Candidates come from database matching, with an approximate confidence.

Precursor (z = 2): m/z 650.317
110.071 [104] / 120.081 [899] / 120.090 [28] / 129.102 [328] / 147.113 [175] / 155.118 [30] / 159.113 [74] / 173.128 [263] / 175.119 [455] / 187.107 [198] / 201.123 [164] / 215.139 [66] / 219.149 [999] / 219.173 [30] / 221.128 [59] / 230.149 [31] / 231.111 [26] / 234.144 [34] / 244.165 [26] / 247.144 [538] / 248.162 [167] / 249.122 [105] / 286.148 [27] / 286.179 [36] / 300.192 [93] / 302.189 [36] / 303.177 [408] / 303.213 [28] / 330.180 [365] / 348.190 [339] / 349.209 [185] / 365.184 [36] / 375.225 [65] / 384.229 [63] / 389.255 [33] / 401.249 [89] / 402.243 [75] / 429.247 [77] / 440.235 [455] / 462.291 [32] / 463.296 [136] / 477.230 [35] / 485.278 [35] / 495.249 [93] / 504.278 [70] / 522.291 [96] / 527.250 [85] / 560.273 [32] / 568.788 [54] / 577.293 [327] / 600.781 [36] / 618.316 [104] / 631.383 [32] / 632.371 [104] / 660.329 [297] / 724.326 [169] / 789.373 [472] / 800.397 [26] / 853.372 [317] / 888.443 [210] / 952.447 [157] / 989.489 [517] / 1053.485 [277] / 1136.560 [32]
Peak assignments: 175.12 -> y1 +R, 303.18 -> y2 +Q, 440.24 -> y3 +H, 577.29 -> y4 +H, 724.33 -> y5 +M(ox), 853.37 -> y6 +E, 952.45 -> y7 +V, 1053.49 -> y8 +T, 527.25 -> y8(2+), 600.78 -> y9(2+) +F, 247.14 -> b2 +VF, 348.19 -> b3 +T, 286.15 -> y2-17, 560.27 -> y4-17, 660.33 -> y5-64, 789.37 -> y6-64, 888.44 -> y7-64, 989.49 -> y8-64, 495.25 -> y8-64(2+), 1136.56 -> y9-64, 330.18 -> b3-18, 429.25 -> b4-18, 219.15 -> a2, 618.32 -> p-64(2+), 173.13 -> int TV-28, 201.12 -> int TV, 221.13 -> int FT-28, 231.11 -> int FT-18, 249.12 -> int FT, 477.23 -> int FTVE, 110.07 -> imm H, 120.08 -> imm F
Putative IDs:
  VFTVEM(ox)HHQR (99%)
Calculated monoisotopic mass: 1298.6190 Da
Explained intensity: 77%
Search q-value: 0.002
Observed mass: 1298.619 Da
Order taken from the database: none

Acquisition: Taxon: Prorocentrum donghaiense. Experimental condition: material: cells (field phytoplankton); setting: coastal sea, dinoflagellate bloom area; extract: tryptic peptides, high-pH reversed-phase fraction. Protease for the digest: trypsin. Acquisition: HCD on Q Exactive HF.